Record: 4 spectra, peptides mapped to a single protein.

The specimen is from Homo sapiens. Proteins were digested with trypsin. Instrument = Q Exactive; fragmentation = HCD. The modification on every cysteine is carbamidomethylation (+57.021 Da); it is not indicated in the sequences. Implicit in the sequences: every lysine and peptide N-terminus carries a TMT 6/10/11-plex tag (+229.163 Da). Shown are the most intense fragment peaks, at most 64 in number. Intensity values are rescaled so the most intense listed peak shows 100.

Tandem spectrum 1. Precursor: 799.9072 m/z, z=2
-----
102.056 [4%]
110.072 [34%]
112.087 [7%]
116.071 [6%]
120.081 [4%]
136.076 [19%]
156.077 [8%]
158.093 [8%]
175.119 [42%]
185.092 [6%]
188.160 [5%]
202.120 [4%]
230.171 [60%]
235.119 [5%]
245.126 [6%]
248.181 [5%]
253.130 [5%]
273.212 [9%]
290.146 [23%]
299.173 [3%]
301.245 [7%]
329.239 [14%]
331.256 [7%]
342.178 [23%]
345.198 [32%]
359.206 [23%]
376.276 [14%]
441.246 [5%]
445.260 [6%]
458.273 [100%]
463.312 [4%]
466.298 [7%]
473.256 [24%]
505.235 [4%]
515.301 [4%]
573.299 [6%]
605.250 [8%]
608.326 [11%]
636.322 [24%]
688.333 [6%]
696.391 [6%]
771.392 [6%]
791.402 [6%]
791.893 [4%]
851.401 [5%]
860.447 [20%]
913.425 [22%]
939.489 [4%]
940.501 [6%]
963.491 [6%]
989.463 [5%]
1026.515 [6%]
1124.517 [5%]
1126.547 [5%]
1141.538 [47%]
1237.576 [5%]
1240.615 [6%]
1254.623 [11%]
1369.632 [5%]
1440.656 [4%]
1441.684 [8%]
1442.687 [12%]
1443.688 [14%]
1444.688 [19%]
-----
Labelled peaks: imm(R-NH3) (112.087) | imm(Y) (136.076) | y1-NH3 (158.093) | y1 (175.119) | PS internal (185.092) | whole tag (230.171) | y2-NH3 (245.126) | y3-NH3 (342.178) | b1 (345.198) | y3 (359.206) | y4-NH3 (441.246) | a2 (445.260) | y4 (458.273) | b2 (473.256) | y5 (573.299) | a3 (608.326) | b3 (636.322) | prec-NH3^2 (791.402) | b5 (913.425) | y8 (963.491) | b6 (1026.515) | b7-NH3 (1124.517) | y9 (1126.547) | b7 (1141.538) | y10-NH3 (1237.576) | b8 (1240.615) | y10 (1254.623)
Candidates, best first:
* DQYYNIDVPSR (prob. 99%)

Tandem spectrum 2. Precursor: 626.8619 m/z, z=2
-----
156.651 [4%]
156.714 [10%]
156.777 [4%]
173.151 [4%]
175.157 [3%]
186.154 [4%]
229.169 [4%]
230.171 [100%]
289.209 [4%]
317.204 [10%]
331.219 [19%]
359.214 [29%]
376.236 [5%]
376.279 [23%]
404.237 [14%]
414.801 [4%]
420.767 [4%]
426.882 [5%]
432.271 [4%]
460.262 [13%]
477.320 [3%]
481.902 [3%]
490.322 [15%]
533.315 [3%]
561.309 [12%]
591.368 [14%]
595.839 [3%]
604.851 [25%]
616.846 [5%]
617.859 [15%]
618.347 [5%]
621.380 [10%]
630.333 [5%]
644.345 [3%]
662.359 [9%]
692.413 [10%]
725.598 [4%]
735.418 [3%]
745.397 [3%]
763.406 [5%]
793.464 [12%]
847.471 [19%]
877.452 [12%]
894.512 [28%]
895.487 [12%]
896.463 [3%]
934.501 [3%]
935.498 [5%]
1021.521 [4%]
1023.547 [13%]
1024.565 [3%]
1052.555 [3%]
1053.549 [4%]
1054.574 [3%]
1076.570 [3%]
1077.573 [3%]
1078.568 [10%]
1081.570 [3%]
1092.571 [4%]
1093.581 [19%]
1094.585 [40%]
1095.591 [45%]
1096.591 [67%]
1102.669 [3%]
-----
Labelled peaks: whole tag (230.171) | a1 (331.219) | b1 (359.214) | y1 (376.279) | a2 (432.271) | b2 (460.262) | y2 (490.322) | a3 (533.315) | b3 (561.309) | y3 (591.368) | prec-H2O^2 (617.859) | prec-NH3^2 (618.347) | b4-H2O (644.345) | b4 (662.359) | y4 (692.413) | b5-H2O (745.397) | b5 (763.406) | y5 (793.464) | b6 (877.452) | y6 (894.512)
Candidates, best first:
* ETTTTNK (prob. 99%)

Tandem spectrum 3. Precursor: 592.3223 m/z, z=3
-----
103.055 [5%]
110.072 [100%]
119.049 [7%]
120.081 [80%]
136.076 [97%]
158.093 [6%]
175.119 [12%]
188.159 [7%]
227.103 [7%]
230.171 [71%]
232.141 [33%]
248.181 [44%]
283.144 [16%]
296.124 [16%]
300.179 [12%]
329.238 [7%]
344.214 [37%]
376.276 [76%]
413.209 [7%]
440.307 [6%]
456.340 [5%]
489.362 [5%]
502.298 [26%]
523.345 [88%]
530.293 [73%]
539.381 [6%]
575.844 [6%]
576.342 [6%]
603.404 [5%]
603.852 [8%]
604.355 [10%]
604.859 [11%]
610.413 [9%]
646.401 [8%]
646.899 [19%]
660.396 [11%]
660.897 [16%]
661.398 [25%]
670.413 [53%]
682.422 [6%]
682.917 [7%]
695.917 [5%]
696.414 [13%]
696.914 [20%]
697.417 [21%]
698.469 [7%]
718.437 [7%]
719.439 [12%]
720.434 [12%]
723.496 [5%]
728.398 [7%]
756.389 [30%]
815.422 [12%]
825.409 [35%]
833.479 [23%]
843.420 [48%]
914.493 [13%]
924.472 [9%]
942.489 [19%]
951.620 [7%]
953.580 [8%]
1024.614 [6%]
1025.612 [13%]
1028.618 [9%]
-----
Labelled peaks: imm(F) (120.081) | imm(Y) (136.076) | PE internal (227.103) | whole tag (230.171) | b1 (344.214) | y1 (376.276) | a2 (502.298) | y2 (523.345) | b2 (530.293) | y3 (670.413) | a4 (728.398) | b4 (756.389) | a5 (815.422) | b5-H2O (825.409) | y4 (833.479) | b5 (843.420) | a6 (914.493) | b6-H2O (924.472) | b6 (942.489)
Candidates, best first:
* NWPESVYFFK (prob. 99%)

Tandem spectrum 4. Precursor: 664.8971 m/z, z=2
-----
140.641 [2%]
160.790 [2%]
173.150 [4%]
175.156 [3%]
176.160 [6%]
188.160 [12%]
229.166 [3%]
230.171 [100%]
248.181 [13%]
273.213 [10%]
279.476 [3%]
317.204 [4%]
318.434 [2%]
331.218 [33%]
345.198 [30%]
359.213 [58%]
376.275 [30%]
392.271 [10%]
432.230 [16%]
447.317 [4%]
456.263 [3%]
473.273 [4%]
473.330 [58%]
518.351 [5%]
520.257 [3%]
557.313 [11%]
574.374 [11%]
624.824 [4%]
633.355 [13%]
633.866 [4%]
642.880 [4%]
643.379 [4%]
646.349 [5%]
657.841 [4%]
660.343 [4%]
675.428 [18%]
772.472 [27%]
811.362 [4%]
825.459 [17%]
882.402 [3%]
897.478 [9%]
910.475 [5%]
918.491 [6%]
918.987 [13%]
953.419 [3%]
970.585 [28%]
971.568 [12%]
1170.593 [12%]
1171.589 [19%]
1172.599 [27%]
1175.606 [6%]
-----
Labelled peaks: whole tag (230.171) | a1 (331.218) | b1 (359.213) | y1 (376.275) | b2 (456.263) | y2 (473.330) | b3 (557.313) | y3 (574.374) | y4 (675.428) | y5 (772.472) | y7 (970.585)
Candidates, best first:
* EPTPTTPK (prob. 99%)

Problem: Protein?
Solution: Proteoglycan 4 (PRG4, Q92954).

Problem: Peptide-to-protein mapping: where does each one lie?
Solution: ETTTTNK (288-294), EPTPTTPK (349-356), NWPESVYFFK (1254-1263), DQYYNIDVPSR (1373-1383).

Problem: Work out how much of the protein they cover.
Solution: Sequence coverage: 36/1404 residues, 3%.